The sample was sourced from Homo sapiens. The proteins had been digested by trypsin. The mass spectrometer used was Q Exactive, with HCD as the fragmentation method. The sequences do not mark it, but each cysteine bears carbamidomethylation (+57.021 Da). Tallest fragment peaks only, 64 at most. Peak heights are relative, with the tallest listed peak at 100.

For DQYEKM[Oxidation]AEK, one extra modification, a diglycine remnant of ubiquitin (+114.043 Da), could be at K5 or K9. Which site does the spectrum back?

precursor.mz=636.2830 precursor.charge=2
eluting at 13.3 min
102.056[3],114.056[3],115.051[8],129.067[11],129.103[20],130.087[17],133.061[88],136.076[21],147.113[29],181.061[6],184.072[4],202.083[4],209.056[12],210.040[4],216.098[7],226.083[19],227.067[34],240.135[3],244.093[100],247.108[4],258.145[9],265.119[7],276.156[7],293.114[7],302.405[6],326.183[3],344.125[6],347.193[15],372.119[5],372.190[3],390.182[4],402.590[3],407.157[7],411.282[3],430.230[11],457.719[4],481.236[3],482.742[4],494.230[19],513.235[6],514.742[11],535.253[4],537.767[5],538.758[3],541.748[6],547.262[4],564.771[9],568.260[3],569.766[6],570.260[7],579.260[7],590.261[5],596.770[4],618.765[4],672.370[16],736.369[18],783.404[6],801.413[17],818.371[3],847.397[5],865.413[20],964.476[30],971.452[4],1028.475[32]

The modified site is K5, giving DQYEK[GG]M[Oxidation]AEK. The assignment to K5 agrees with y1 at 147.113, y3 at 347.193 and y4 at 494.230, while the assignment to K9 does not.

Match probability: 0.99
Peak assignments:
mz,ion
102.056,imm. E
129.103,y1-H2O
130.087,y1-NH3
136.076,imm. Y
147.113,y1
216.098,a2
226.083,b2-H2O
227.067,b2-NH3
244.093,b2
258.145,y2-H2O
265.119,int YE-CO
276.156,y2
293.114,int YE
347.193,y3
372.190,int EK[GG]
390.182,int K[GG]M[Oxidation]
407.157,b3
430.230,y4-CH4SO
482.742,y7-CH4SO^2+
494.230,y4
514.742,y7^2+
535.253,int YEK[GG]
569.766,y8-H2O^2+
570.260,y8-NH3^2+
590.261,int EK[GG]M[Oxidation]A
672.370,y5-CH4SO
736.369,y5
801.413,y6-CH4SO
847.397,y6-H2O
865.413,y6
964.476,y7-CH4SO
1028.475,y7